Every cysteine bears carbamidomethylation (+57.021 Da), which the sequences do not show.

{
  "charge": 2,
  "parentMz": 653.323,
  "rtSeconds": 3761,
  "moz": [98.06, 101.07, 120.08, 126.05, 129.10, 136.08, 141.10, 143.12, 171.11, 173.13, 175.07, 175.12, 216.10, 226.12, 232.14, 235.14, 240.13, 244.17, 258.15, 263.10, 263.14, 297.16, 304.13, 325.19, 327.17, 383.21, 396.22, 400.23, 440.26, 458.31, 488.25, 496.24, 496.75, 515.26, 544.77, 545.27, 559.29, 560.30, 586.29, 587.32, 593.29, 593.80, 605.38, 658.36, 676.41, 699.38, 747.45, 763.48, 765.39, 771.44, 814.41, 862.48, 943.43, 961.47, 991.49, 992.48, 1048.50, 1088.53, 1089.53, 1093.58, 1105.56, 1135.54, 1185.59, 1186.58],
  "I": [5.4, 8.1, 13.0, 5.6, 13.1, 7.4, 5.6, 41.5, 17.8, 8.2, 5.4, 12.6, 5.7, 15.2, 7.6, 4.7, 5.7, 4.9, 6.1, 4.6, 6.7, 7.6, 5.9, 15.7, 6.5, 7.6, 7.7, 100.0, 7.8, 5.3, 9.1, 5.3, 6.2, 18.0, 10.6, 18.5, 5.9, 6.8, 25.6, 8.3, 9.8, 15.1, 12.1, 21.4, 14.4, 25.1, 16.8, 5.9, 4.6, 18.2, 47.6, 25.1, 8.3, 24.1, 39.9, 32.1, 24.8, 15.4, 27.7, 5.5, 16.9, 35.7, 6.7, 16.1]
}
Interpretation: GISSFDLADPQR (prob. 99%)
Mods: none; Matched intensity: 47%; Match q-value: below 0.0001; From protein: Zinc finger, C3HC4 type (RING finger) domain-containing protein (TGME49_223880, S8F0B3); Protein positions: 1544-1555; Species: Toxoplasma gondii; Residues the ladder does not order: G1-I2, P10-Q11
Peak assignments:
101.07: imm Q
120.08: imm F
143.12: a2
171.11: b2
175.07: int(SS)
175.12: y1
226.12: int(PQ)
240.13: b3-H2O
258.15: b3
263.10: int(FD)
327.17: b4-H2O
383.21: y3-NH3
400.23: y3
515.26: y4
586.29: y5
699.38: y6
814.41: y7
961.47: y8
1048.50: y9
1135.54: y10

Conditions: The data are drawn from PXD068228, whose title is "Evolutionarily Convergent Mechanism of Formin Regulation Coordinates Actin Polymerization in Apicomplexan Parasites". Sample from Toxoplasma gondii ME49. Sample conditions: strain: ME49; extract: in-gel tryptic digest. Peptides were produced with trypsin as the protease. The instrument in this experiment was Orbitrap Eclipse.